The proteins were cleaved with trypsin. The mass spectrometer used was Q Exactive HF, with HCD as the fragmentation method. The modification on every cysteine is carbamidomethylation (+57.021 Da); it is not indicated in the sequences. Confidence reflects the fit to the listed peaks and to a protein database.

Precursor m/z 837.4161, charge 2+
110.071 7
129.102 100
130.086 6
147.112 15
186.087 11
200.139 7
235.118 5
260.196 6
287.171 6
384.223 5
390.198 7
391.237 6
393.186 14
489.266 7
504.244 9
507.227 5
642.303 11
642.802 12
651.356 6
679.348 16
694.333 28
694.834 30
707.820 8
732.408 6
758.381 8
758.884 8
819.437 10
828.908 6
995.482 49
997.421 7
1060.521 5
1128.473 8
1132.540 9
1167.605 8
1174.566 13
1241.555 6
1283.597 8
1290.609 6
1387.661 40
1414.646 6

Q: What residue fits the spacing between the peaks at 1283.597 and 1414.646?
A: The gap amounts to 131.049; the matching residue is methionine (M) at residue mass 131.040.

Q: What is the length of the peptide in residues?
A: 15 amino acid residues.

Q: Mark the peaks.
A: Imm-H 110.071; y1-H2O 129.102; y1-NH3 130.086; y1 147.112; int AK 200.139; int HP 235.118; y2 260.196; b3 287.171; b4 384.223; y3 391.237; int PSAH 393.186; b12^2+ 642.303; b12^2+ isotope 642.802; a7 651.356; b7 679.348; y12^2+ 694.333; y12^2+ isotope 694.834; b13^2+ 707.820; y13^2+ 758.381; y13^2+ isotope 758.884; precursor-NH3^2+ 828.908; y8 995.482; y9 1132.540; b12 1283.597; y11 1290.609; y12 1387.661; b13 1414.646

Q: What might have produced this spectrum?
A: SAKPSAHPTYQDMIK
Match confidence: almost certain

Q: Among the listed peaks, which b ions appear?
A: b3, b4, b7, b12 and b13.

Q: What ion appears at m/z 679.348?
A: The peak at m/z 679.348 comes from b7, that is, the first 7 residues (SAKPSAH), charge 1+.

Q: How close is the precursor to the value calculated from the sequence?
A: Since the calculated m/z is 837.4194, the error works out to -4.0 ppm.